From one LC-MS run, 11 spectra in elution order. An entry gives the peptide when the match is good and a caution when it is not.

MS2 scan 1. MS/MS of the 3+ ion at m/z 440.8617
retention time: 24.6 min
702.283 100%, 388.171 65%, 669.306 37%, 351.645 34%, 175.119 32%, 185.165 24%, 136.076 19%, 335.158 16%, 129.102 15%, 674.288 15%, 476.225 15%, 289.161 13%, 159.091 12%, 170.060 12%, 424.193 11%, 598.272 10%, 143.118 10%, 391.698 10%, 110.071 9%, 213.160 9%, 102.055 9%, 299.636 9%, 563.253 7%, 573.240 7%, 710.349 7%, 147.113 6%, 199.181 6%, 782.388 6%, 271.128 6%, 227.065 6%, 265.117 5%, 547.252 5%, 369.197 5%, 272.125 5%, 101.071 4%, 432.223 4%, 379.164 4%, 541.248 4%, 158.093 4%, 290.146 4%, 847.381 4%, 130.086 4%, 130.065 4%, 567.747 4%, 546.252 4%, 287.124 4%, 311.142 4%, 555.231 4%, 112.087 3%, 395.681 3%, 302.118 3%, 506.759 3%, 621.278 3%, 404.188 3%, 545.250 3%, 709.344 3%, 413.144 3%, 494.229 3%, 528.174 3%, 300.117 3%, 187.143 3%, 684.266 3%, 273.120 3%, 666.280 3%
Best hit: no confident match

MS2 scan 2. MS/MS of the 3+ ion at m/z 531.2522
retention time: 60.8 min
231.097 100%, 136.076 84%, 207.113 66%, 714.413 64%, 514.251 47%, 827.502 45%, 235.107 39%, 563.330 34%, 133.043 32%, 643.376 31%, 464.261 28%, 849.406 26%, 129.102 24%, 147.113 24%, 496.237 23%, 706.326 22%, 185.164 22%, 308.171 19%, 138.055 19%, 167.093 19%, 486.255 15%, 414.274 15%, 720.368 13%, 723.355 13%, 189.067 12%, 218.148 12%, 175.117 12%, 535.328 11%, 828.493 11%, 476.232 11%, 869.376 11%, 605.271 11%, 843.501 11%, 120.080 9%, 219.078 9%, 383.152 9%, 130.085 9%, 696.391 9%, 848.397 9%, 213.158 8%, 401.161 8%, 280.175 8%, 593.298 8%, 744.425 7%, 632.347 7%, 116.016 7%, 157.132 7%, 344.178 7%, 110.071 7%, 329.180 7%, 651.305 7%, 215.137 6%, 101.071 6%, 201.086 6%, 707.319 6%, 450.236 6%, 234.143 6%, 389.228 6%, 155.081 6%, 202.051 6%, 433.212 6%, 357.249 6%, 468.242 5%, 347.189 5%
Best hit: unknown

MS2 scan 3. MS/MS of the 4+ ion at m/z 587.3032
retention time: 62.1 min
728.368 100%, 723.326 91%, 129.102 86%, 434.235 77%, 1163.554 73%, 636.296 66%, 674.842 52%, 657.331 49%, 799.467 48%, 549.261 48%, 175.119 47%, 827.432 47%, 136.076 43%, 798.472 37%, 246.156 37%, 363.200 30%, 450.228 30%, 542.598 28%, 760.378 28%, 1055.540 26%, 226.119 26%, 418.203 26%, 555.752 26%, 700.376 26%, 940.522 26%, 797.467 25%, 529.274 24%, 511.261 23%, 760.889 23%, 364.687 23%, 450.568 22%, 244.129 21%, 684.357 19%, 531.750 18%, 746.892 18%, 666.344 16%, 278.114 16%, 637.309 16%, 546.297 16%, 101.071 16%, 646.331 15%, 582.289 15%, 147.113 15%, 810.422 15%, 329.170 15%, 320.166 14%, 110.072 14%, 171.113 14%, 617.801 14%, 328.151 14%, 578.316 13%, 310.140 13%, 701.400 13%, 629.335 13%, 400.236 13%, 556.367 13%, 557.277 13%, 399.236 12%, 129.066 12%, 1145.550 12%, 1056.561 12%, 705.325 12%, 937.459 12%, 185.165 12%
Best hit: unassigned

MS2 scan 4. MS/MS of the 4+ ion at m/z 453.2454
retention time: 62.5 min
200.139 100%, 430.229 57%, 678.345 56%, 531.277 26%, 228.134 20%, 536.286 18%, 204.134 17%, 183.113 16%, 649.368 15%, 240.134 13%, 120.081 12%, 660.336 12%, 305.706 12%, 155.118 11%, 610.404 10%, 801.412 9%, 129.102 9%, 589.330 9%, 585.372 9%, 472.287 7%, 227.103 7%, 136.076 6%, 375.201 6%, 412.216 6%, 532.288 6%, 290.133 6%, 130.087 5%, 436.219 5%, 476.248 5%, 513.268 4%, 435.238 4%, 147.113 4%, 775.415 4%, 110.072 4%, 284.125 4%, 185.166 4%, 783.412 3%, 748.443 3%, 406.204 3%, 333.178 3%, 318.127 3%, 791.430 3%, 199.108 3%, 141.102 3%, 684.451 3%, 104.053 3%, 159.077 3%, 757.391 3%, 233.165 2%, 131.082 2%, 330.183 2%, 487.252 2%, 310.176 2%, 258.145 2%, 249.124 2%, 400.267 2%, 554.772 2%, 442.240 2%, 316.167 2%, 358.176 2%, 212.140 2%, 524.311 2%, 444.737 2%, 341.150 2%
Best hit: no peptide assigned
Some peaks fit a peptide that may have been co-isolated: NLFTPEGK (2+, m/z 453.24): y1 147.113, y2 204.134, b2 228.134, y3 333.178, b3 375.201, y4 430.229, b4 476.248, y5 531.277, y6 678.345, y7 791.430

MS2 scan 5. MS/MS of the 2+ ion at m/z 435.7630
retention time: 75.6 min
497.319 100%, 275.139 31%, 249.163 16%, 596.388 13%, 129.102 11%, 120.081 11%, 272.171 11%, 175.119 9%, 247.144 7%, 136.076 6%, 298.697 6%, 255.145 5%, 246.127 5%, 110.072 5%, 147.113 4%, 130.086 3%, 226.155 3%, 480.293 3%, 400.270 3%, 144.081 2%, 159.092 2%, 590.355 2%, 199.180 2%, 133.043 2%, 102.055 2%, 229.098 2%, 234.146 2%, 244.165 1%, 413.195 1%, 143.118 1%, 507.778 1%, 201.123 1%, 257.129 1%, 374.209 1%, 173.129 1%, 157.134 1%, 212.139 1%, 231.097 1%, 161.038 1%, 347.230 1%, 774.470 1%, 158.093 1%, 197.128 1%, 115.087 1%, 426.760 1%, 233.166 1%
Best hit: no confident match

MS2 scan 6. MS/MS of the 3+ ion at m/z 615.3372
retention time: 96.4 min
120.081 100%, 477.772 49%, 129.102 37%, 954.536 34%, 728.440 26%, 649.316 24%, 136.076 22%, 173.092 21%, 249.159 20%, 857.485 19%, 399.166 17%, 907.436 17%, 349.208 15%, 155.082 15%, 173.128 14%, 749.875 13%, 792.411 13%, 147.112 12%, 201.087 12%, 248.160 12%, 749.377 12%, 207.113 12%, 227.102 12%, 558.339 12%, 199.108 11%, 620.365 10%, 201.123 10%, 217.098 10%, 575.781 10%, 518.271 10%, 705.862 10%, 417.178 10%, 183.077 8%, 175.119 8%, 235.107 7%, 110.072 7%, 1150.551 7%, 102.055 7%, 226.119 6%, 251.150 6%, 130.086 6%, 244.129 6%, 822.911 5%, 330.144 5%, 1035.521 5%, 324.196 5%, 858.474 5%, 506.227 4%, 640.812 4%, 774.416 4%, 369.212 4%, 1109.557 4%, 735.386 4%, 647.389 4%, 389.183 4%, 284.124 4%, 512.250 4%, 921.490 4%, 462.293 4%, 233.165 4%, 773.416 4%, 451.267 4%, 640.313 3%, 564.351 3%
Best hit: HLVTLTASTFTFSYKK
Certainty: 0.70
Annotated peaks:
110.072	Imm-H
120.081	Imm-F
129.102	y1-H2O
130.086	y1-NH3
136.076	Imm-Y
147.112	y1
251.150	b2
324.196	b6-H2O^2+
451.267	b4
564.351	b5
647.389	b6-H2O
773.416	y6
Likely also present: LYPEGLAQLAR (2+, m/z 615.85): y1 175.119, y5 558.339, y7 728.440, y8 857.485, y9 954.536

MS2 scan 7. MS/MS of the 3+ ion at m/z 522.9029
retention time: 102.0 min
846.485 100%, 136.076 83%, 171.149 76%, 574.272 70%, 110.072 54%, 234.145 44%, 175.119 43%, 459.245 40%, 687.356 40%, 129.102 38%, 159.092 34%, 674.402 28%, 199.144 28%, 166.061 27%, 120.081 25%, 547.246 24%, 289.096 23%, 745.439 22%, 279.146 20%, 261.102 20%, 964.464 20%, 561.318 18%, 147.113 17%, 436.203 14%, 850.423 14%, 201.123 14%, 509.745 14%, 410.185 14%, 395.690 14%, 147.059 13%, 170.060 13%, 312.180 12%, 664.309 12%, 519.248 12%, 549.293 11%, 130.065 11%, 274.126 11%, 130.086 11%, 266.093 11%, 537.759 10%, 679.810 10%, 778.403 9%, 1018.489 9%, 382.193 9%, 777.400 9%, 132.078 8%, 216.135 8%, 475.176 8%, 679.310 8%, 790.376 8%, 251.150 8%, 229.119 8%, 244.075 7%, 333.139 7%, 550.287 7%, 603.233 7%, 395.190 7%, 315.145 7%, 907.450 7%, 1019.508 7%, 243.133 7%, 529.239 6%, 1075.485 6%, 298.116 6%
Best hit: no peptide assigned

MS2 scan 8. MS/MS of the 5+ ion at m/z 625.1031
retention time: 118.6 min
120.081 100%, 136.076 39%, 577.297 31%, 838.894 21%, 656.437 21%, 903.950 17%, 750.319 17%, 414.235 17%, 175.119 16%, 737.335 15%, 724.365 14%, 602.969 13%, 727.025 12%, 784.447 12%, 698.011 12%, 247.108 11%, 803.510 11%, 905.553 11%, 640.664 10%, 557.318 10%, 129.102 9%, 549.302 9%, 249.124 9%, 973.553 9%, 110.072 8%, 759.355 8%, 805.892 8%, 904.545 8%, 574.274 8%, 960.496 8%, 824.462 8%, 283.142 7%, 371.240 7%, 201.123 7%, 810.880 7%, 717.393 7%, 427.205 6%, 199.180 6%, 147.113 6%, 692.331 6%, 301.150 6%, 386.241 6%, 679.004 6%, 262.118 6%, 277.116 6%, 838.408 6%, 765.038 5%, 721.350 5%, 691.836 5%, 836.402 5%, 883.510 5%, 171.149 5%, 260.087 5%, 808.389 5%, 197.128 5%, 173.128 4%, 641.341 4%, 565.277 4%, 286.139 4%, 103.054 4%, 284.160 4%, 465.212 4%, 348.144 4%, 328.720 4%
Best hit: none found

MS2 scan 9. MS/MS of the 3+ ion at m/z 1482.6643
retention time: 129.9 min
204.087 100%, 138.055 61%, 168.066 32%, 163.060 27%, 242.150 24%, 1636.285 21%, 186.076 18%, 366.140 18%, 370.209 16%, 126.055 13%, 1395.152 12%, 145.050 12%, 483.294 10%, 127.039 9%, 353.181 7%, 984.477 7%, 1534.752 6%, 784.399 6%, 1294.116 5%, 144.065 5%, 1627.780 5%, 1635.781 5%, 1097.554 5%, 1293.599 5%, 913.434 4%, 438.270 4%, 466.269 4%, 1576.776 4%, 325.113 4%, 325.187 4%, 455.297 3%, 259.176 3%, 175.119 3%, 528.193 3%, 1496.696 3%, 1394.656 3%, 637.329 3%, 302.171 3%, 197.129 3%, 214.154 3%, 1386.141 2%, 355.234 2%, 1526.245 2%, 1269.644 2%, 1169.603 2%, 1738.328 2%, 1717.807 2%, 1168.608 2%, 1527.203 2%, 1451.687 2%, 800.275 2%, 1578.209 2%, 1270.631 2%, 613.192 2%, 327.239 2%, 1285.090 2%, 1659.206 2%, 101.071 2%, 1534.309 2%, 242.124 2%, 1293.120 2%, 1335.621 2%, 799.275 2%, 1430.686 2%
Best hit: unassigned

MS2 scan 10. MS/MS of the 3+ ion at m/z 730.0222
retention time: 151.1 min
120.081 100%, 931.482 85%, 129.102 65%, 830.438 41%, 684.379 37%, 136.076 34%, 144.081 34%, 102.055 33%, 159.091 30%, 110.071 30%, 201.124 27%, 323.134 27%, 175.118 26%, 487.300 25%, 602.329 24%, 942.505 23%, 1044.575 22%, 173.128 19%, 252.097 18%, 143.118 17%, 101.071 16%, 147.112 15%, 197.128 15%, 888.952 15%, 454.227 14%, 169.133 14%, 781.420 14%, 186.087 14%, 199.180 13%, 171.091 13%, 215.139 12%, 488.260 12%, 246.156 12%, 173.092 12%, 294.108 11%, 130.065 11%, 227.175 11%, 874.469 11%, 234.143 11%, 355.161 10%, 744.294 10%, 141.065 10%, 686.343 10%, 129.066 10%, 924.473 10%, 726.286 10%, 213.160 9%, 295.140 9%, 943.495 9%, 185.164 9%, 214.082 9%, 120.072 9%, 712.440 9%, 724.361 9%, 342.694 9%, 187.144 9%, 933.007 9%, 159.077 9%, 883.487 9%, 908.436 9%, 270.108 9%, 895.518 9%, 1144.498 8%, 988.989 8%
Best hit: unidentified

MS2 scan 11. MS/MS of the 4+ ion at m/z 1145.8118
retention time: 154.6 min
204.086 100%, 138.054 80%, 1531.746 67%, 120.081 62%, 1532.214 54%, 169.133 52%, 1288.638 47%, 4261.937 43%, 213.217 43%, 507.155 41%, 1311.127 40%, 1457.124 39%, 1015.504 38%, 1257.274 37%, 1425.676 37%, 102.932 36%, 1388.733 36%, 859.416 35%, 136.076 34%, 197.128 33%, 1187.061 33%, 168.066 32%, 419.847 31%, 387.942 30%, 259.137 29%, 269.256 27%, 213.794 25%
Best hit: no peptide assigned

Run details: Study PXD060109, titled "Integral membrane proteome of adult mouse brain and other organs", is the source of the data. The analysed material came from Mus musculus. Sample conditions: genotype: wild type; material: kidney; extract: integral membrane fraction (carbonate-extracted); time: adult. The protease here was trypsin.